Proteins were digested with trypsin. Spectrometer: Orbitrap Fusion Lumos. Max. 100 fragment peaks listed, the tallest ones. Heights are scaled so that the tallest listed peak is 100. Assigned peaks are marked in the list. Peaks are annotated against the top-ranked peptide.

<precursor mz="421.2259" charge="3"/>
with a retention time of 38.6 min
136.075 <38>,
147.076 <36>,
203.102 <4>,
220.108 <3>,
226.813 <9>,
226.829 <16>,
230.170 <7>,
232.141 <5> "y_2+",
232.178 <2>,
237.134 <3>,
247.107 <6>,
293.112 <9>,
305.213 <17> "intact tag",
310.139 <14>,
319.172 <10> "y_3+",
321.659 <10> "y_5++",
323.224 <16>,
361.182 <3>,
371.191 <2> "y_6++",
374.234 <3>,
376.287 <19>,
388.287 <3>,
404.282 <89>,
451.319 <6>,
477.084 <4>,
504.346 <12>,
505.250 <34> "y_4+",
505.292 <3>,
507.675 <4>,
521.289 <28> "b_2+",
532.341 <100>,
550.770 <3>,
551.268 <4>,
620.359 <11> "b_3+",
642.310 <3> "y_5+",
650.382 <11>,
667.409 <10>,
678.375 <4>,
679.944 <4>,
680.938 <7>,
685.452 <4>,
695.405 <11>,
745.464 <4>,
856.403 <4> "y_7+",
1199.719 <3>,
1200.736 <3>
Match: [TMTpro]-TDVHWSGR
Match confidence: almost certain
Theoretical neutral mass: 1260.6536 Da; Error: +1.8 ppm; Matched intensity: 21%; Backbone bonds with an ion: 6 of 7; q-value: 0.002; Precursor neutral mass: 1260.656 Da; Order taken from the database: G7-R8